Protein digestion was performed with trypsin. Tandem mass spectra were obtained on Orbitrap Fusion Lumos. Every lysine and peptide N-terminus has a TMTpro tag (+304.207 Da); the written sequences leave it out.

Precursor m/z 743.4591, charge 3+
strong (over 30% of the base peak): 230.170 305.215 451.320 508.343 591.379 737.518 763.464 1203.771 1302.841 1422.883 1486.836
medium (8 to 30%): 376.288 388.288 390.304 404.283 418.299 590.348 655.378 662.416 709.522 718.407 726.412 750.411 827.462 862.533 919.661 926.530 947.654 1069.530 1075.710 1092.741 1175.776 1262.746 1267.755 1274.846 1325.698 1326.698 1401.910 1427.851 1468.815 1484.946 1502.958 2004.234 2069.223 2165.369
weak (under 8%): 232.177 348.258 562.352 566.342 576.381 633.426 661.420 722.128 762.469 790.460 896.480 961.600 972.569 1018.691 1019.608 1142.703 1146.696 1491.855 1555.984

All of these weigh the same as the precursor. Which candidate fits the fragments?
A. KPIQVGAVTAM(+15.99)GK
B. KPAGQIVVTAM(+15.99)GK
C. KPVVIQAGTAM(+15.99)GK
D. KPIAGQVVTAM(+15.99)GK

KPIAGQVVTAM(+15.99)GK (D). b and y ions that find a matching peak: 13 for A, 12 for B, 9 for C and 15 for D.

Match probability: 0.99
Annotated peaks: 451.32 -> y_1+, 508.34 -> y_2+, 655.38 -> y_3+, 726.41 -> y_4+, 827.46 -> y_5+, 926.53 -> y_6+, 1491.86 -> y_12+, 737.52 -> b_1+, 947.65 -> b_3+, 1018.69 -> b_4+, 1075.71 -> b_5+, 1203.77 -> b_6+, 1302.84 -> b_7+, 1401.91 -> b_8+, 1502.96 -> b_9+, 591.38 -> y_3-CH4SO+, 662.42 -> y_4-CH4SO+, 763.46 -> y_5-CH4SO+, 862.53 -> y_6-CH4SO+, 961.60 -> y_7-CH4SO+, 1427.85 -> y_12-CH4SO+, 1484.95 -> b_9-H2O+, 1555.98 -> b_10-H2O+, 709.52 -> a_1+, 919.66 -> a_3+, 1175.78 -> a_6+, 1274.85 -> a_7+, 722.13 -> parent-CH4SO+++, 305.22 -> cleaved tag